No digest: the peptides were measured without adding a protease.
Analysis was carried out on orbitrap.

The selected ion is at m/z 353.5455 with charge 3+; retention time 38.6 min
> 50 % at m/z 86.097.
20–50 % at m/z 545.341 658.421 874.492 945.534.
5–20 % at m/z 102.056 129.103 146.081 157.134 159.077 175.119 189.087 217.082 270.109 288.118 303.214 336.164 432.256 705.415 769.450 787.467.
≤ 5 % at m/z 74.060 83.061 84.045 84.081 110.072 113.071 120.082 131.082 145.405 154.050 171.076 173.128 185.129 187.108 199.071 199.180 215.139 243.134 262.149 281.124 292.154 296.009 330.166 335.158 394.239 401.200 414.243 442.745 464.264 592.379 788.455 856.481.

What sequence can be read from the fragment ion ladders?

From precursor m/z 353.5455 and charge 3+, the neutral mass comes to 1057.615 Da.

y series, read from the C-terminus, beginning at water plus a proton (19.018):
y1 175.119: +156.101 = R
y2 303.214: +128.095 = K
y3 432.256: +129.042 = E
y4 545.341: +113.085 = L/I
y5 658.421: +113.080 = L/I
y6 787.467: +129.046 = E
y7 874.492: +87.025 = S
y8 945.534: +71.042 = A
The last y ion falls 113.09 short of MH+, which corresponds to L/I

b ladder as read from the N-terminus, with a proton (1.007) as the base:
b2 185.129: +184.122 = a gap (could be A + L/I, in either order)
b4 401.200: +216.071 = a gap (could be D + T, or E + S, in either order)

The peptide assignment is IASELIEKR, for which the calculated mass is 1057.613 Da. The masses do not tell L from I, so that choice is not read from the ladders.

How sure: 0.99
Interpreted peaks:
- 86.097: imm(L/I)
- 658.421: y5
- 545.341: y4
- 874.492: y7
- 945.534: y8
- 432.256: y3
- 303.214: y2
- 769.450: y6-H2O
- 217.082: int(SE)
- 157.134: a2
- 270.109: int(ASE-H2O)
- 787.467: y6
- 189.087: int(SE-CO)
- 175.119: y1
- 288.118: int(ASE)
- 102.056: imm(E)
- 159.077: int(AS)
- 131.082: int(AS-CO)
- 856.481: y7-H2O
- 330.166: int(SEL)
- 394.239: y6^2
- 185.129: b2
- 401.200: b4
- 199.071: int(SE-H2O)
- 243.134: int(EL)
- 84.045: imm(E-H2O)
- 84.081: imm(K-NH3)
- 414.243: y3-H2O
- 215.139: int(EL-CO)
- 464.264: y8-H2O^2